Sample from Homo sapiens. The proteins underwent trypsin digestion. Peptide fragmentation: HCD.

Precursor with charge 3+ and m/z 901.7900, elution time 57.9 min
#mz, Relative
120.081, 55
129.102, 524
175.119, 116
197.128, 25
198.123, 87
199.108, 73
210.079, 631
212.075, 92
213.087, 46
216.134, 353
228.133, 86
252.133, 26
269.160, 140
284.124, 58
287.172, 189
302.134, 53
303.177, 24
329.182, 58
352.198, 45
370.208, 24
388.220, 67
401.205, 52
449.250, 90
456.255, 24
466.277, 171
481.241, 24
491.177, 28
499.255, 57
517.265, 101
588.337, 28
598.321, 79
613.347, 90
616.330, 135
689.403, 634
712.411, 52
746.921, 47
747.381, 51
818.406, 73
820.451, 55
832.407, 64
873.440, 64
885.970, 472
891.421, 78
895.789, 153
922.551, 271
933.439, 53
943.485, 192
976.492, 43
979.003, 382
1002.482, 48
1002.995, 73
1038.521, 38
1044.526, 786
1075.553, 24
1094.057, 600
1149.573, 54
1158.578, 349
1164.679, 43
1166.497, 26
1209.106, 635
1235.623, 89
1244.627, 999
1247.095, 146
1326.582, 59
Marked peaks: 120.081 (F immonium), 175.119 (y1), 198.123 (b2-H2O), 199.108 (b2-NH3), 216.134 (b2), 269.160 (b3-H2O), 284.124 (int(ATE-H2O)), 287.172 (b3), 302.134 (int(ATE)), 352.198 (y3-NH3), 370.208 (b4-H2O), 388.220 (b4), 401.205 (int(ATEV)), 449.250 (y4-NH3), 456.255 (int(GRLE)), 466.277 (y4), 499.255 (b5-H2O), 517.265 (b5), 588.337 (a6), 598.321 (b6-H2O), 613.347 (y5), 616.330 (b6), 689.403 (y12²⁺), 712.411 (y6), 746.921 (y13²⁺), 818.406 (b8), 820.451 (y14²⁺), 885.970 (y15²⁺), 891.421 (b16²⁺), 895.789 (p-H2O³⁺), 922.551 (y8), 933.439 (b9), 943.485 (y16²⁺), 979.003 (y17²⁺), 1044.526 (y18²⁺), 1094.057 (y19²⁺), 1149.573 (y20-H2O²⁺), 1158.578 (y20²⁺), 1164.679 (y10), 1209.106 (y21²⁺), 1235.623 (y22-H2O²⁺), 1244.627 (y22²⁺), 1326.582 (b12)
Proposed sequence: SKATEVMADMFDGRLEPIVFPPPR
Estimated confidence: confident, 99%
Formula: C121H191N31O35S2 | Mass error: -2.9 ppm | Matched intensity: 79% | From protein: Testis-specific Y-encoded-like protein 6 (TSPYL6, Q8N831) | Neutral mass: 2702.348 Da | Stretches of unproven order: S1-K2, G13-R14, L15-E16, P17-I18